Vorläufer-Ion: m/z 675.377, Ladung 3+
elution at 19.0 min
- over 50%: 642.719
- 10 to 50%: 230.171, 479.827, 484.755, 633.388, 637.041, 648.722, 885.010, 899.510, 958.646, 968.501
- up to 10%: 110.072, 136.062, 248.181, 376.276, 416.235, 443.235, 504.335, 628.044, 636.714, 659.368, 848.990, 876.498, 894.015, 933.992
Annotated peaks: 376.276 (y1) | 504.335 (y2) | 958.646 (y4) | 479.827 (y4^2) | 416.235 (b2) | 659.368 (b4) | 443.235 (b6^2) | 968.501 (b7-H3PO4) | 484.755 (b7-H3PO4^2) | 642.719 (prec-H3PO4^3) | 230.171 (whole tag)
Leading candidate: [+229.1629]-GESRPET[+79.9663]PK[+229.1629]QK[+229.1629]
Estimated confidence: 99%
Other contenders: none in contention
PTMs: a TMT 6/10/11-plex tag on the N-terminus, phosphorylation on T7, a TMT 6/10/11-plex tag on K9 and a TMT 6/10/11-plex tag on K11; Elemental formula: C76[13C]12H150N20[15N]3O28P; Source protein: Nipped-B-like protein (NIPBL, Q6KC79); Observed mass: 2023.109 Da; Order taken from the database: G1-E2, S3-R4, P5-E6, P8-K9

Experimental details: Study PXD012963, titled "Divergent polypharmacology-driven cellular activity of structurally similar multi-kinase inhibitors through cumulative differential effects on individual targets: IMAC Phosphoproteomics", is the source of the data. The sample originates from Homo sapiens. Recorded for this sample: strain: NCI-H1155; material: cells; health: lung cancer cell line; dose: 1 µM; time: 3 h; extract: IMAC phosphopeptide enrichment; tmt channels: DMSO vehicle, foretinib, cabozantinib (duplicates each). Protein cleavage by trypsin. The instrument used was Q Exactive.